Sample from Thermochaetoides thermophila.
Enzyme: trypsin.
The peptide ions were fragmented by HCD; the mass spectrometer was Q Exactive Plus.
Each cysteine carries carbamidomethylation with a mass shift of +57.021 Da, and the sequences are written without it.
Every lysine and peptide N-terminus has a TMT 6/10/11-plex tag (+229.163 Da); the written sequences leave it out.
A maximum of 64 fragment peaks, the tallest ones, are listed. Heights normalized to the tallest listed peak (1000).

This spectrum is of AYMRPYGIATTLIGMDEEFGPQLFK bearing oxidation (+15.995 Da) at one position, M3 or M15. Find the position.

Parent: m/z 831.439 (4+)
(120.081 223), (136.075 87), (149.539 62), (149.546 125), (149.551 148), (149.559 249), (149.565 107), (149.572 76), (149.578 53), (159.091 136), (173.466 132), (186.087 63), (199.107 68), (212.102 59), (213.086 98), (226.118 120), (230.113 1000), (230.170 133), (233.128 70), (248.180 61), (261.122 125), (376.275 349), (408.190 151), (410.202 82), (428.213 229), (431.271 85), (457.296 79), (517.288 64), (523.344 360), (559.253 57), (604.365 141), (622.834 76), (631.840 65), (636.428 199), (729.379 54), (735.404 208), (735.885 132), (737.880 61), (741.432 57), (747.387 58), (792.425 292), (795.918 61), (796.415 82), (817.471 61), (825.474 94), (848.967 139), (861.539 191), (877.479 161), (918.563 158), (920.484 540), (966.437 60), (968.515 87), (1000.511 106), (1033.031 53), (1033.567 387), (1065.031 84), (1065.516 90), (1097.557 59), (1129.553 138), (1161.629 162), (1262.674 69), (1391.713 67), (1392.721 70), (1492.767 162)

The modification must be on M3, not on M15, to fit b12 2+ at 792.425, b13 2+ at 848.967 and b14 2+ at 877.479. The modification sits at M3, so the peptide is AYM[Oxidation]RPYGIATTLIGMDEEFGPQLFK.

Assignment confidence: high
Assignments: y1 at 376.275, y2 at 523.344, y3 at 636.428, y5 at 861.539, y5 2+ at 431.271, y6 at 918.563, b11 2+ at 735.885, b12 2+ at 792.425, b13 2+ at 848.967, b14 2+ at 877.479, b16 2+ at 1000.511, b17 2+ at 1065.031, b18 2+ at 1129.553, y15-H2O 2+ at 968.515, F immonium at 120.081, Y immonium at 136.075, whole tag at 230.170